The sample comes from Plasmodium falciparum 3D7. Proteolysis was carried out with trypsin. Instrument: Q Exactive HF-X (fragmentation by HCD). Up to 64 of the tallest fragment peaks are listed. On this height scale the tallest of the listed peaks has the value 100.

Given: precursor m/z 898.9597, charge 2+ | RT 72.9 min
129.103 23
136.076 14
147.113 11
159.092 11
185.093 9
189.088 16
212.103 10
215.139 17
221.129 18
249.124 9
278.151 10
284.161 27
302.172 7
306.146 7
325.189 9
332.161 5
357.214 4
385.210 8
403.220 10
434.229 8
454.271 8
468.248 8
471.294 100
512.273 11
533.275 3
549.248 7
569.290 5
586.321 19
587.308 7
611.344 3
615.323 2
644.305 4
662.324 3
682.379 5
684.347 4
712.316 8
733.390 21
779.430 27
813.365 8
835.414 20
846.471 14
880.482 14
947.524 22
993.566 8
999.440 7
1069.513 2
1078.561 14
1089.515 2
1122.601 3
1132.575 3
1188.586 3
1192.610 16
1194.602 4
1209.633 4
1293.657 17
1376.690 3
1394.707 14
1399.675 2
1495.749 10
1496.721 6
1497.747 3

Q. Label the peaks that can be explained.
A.
| m/z | ion |
|---|---|
| 147.113 | y1 |
| 471.294 | y4 |
| 586.321 | y5 |
| 733.390 | y6 |
| 846.471 | y7 |
| 947.524 | y8 |
| 1078.561 | y9 |
| 1192.610 | y10 |
| 1293.657 | y11 |
| 1394.707 | y12 |
| 1495.749 | y13 |
| 189.088 | b2 |
| 302.172 | b3 |
| 403.220 | b4 |
| 129.103 | y1-H2O |
| 357.214 | y3-NH3 |
| 454.271 | y4-NH3 |
| 569.290 | y5-NH3 |
| 1376.690 | y12-H2O |
| 284.161 | b3-H2O |
| 385.210 | b4-H2O |
| 587.308 | b6-H2O |
| 212.103 | internal PN |
| 215.139 | internal TL |
| 325.189 | internal PNL |

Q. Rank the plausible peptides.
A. STLTTTNMTLFDPNLK [near certain]

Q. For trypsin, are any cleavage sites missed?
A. Zero missed sites.

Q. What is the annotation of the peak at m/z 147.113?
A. The ion y1 accounts for m/z 147.113: the last residue (K), charge 1+.

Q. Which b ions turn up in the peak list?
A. b2, b3 and b4.